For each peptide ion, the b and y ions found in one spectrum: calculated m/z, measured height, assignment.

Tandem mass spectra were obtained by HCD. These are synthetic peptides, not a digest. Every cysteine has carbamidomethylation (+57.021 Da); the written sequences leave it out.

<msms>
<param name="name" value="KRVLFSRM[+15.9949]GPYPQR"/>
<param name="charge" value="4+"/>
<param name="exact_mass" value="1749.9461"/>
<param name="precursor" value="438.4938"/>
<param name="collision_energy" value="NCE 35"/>
<mass_to_charge>175.119 192.640 200.619 249.182 285.203 303.178 322.716 345.536 364.543 366.232 384.272 396.894 400.230 444.282 497.356 517.800 541.624 546.311 563.294 627.806 660.346 676.369 717.368</mass_to_charge>
<rel>20 1 15 1 1 15 1 1 13 2 1 2 100 1 2 1 1 46 7 4 1 3 1</rel>
<annotation>"y1" "b3++" "y3++" "b4++" "b2" "y2" "b5++" "b8+++" "b9+++" "b6++" "b3" "b10+++" "y3" "b7++" "b4" "b8++" "y13+++" "b9++" "y4" "y10++" "y5" "b11++" "y6"</annotation>
</msms>

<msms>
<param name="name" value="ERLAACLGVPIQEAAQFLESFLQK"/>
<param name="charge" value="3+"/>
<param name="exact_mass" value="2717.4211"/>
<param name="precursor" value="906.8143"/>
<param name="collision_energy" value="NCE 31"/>
<mass_to_charge>147.113 268.166 275.171 388.255 535.324 622.356 701.340 719.380 751.398 814.424 864.483 871.445 924.499 970.514 1009.552 1011.551 1139.609 1180.651 1210.647 1222.636 1508.789</mass_to_charge>
<rel>32 13 15 11 16 23 15 12 28 11 26 49 7 100 12 35 19 18 20 10 8</rel>
<annotation>"y1" "y4++" "y2" "y3" "y4" "y5" "b6" "b13++" "y6" "b7" "y7" "b8" "y16++" "b9" "y18++" "y8" "y9" "b11" "y10" "b22++" "b14"</annotation>
</msms>

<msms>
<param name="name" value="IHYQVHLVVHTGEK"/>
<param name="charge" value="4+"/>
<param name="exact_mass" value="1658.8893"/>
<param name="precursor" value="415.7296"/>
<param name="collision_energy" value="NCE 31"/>
<mass_to_charge>147.113 251.150 276.155 286.145 335.680 389.703 414.214 434.225 446.245 505.269 510.285 516.276 542.272 545.314 559.819 571.283 641.341 670.352 769.420 882.504</mass_to_charge>
<rel>76 100 15 9 6 71 14 58 30 17 34 23 20 8 9 26 36 28 28 20</rel>
<annotation>"y1" "b2" "y2" "y5++" "y6++" "b6++" "b3" "y4" "b7++" "b13+++" "y9++" "y13+++" "b4" "b9++" "y10++" "y5" "b5" "y6" "y7" "y8"</annotation>
</msms>

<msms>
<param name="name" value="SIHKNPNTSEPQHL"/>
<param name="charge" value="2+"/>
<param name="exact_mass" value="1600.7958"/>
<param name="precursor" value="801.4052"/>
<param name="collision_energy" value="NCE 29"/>
<mass_to_charge>269.161 338.182 466.277 494.272 580.320 701.347 735.858 1022.490 1108.538 1136.533 1264.628 1333.650</mass_to_charge>
<rel>50 57 52 73 80 100 37 95 33 59 35 27</rel>
<annotation>"y2" "b3" "b4" "y4" "b5" "y12++" "b13++" "y9" "b10" "y10" "y11" "b12"</annotation>
</msms>

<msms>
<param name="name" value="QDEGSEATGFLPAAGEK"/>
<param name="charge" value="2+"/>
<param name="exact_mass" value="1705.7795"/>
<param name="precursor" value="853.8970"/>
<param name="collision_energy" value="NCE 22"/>
<mass_to_charge>147.113 244.093 276.155 333.177 373.135 404.214 430.157 475.251 517.189 572.304 646.231 685.388 717.269 732.354 789.868 818.316 832.456 875.338 889.478 990.525 1022.406 1061.563 1135.490 1190.605 1277.637 1303.580 1334.659 1374.617 1463.701 1560.681</mass_to_charge>
<rel>4 10 1 16 13 9 5 3 7 100 10 39 14 7 2 12 15 3 67 60 11 42 24 19 8 3 17 5 8 3</rel>
<annotation>"y1" "b2" "y2" "y3" "b3" "y4" "b4" "y5" "b5" "y6" "b6" "y7" "b7" "y15++" "y16++" "b8" "y8" "b9" "y9" "y10" "b10" "y11" "b11" "y12" "y13" "b13" "y14" "b14" "y15" "b16"</annotation>
</msms>

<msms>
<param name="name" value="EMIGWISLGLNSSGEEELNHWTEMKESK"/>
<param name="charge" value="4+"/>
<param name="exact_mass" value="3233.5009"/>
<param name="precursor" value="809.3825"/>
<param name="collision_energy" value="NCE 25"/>
<mass_to_charge>147.113 234.145 261.090 363.187 374.174 431.196 617.275 622.323 645.291 645.301 701.843 730.359 751.365 769.018 806.713 817.391 830.885 835.724 852.413 873.418 923.917 930.475 967.433 987.497 1010.949 1067.971 1100.581 1124.513 1153.024 1175.551 1209.566 1253.082 1309.624</mass_to_charge>
<rel>12 21 53 12 7 6 30 11 7 7 9 24 9 7 14 14 20 11 15 18 80 13 93 33 88 100 13 22 80 6 17 41 8</rel>
<annotation>"y1" "y2" "b2" "y3" "b3" "b4" "b5" "y5" "y16+++" "y10++" "y11++" "b6" "y6" "y20+++" "y21+++" "b7" "y13++" "y22+++" "y7" "y23+++" "y15++" "b8" "y16++" "b9" "y17++" "y18++" "b10" "y19++" "y20++" "y9" "y21++" "y22++" "y23++"</annotation>
</msms>

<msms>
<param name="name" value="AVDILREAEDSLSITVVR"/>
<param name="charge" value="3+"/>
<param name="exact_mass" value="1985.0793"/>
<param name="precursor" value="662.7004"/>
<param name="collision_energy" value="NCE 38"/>
<mass_to_charge>171.113 175.119 274.187 286.140 373.256 399.224 399.229 474.303 556.783 587.388 668.409 674.420 737.897 787.504 794.439 797.452 850.981 868.489 874.536 908.494 989.563 997.531 1112.558 1118.605 1189.642 1199.590</mass_to_charge>
<rel>22 32 9 24 13 2 2 54 1 33 4 100 9 14 13 6 20 7 17 54 12 9 27 2 3 18</rel>
<annotation>"b2" "y1" "y2" "b3" "y3" "b4" "b7++" "y4" "b10++" "y5" "b6" "y6" "y13++" "y7" "y14++" "b7" "y15++" "b8" "y8" "y16++" "y9" "b9" "b10" "y10" "y11" "b11"</annotation>
</msms>

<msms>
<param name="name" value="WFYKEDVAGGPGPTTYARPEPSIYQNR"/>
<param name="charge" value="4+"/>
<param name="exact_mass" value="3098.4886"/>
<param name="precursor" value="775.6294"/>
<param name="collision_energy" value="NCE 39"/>
<mass_to_charge>175.119 289.162 334.155 417.220 439.230 497.218 520.248 580.284 598.304 617.311 625.313 630.328 649.662 665.847 693.368 747.378 754.356 780.400 797.902 848.426 869.383 877.453 896.952 925.463 968.451 973.990 1002.500 1006.495 1031.011 1066.530 1103.548 1153.531</mass_to_charge>
<rel>53 7 39 12 9 9 3 26 8 5 3 8 5 18 10 42 10 10 63 60 15 64 86 100 9 27 11 5 28 14 59 6</rel>
<annotation>"y1" "y2" "b2" "y3" "y7++" "b3" "b8++" "y4" "y15+++" "y16+++" "b4" "y10++" "y17+++" "y11++" "y5" "y12++" "b5" "y6" "y13++" "y14++" "b6" "y7" "y15++" "y16++" "b7" "y17++" "y18++" "y8" "y19++" "y20++" "y9" "b10"</annotation>
</msms>

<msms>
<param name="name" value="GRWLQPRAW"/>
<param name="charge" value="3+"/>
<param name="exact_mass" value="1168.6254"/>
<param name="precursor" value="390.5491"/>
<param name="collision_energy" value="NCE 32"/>
<mass_to_charge>205.097 214.130 400.209 432.235 513.293 529.288 657.347</mass_to_charge>
<rel>12 23 21 7 27 100 7</rel>
<annotation>"y1" "b2" "b3" "y3" "b4" "y4" "y5"</annotation>
</msms>

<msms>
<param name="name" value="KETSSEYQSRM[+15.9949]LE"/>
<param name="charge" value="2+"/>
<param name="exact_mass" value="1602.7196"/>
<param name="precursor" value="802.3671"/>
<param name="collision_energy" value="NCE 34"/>
<mass_to_charge>148.060 258.145 261.145 359.193 408.180 446.225 533.257 564.281 598.781 651.313 662.299 672.298 728.840 779.372 825.362 942.435 953.421 1040.453 1071.478 1158.510 1196.554 1245.542 1346.589 1475.632</mass_to_charge>
<rel>14 100 13 59 7 15 14 21 33 52 33 40 36 47 23 68 11 8 32 47 8 42 71 21</rel>
<annotation>"y1" "b2" "y2" "b3" "y3" "b4" "b5" "y4" "b10++" "y5" "b6" "b11++" "b12++" "y6" "b7" "y7" "b8" "b9" "y8" "y9" "b10" "y10" "y11" "y12"</annotation>
</msms>

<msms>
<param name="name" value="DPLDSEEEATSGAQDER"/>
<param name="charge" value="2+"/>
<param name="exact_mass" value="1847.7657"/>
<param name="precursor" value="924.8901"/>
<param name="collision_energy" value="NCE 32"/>
<mass_to_charge>175.119 213.087 304.162 326.171 419.188 441.198 528.230 547.247 618.284 657.273 675.306 762.338 786.315 863.385 915.358 934.422 986.395 1063.465 1192.508 1321.550 1408.582 1523.609 1636.693</mass_to_charge>
<rel>25 61 100 80 13 55 18 13 5 15 39 54 13 69 10 77 7 57 64 27 54 54 11</rel>
<annotation>"y1" "b2" "y2" "b3" "y3" "b4" "b5" "y4" "y5" "b6" "y6" "y7" "b7" "y8" "b8" "y9" "b9" "y10" "y11" "y12" "y13" "y14" "y15"</annotation>
</msms>

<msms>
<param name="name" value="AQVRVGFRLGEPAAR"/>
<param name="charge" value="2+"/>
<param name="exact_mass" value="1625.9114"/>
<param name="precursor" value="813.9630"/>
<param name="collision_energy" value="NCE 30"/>
<mass_to_charge>175.119 200.103 246.156 414.246 455.272 600.310 607.344 691.389 713.394 714.415 726.907 758.431 914.532 1016.564 1084.637 1172.653 1213.680 1452.807</mass_to_charge>
<rel>28 10 4 100 11 6 24 3 12 6 24 4 4 5 9 6 41 8</rel>
<annotation>"y1" "b2" "y2" "y4" "b4" "y6" "b11++" "b13++" "y7" "y13++" "b14++" "b7" "b8" "y9" "b10" "y11" "b11" "b14"</annotation>
</msms>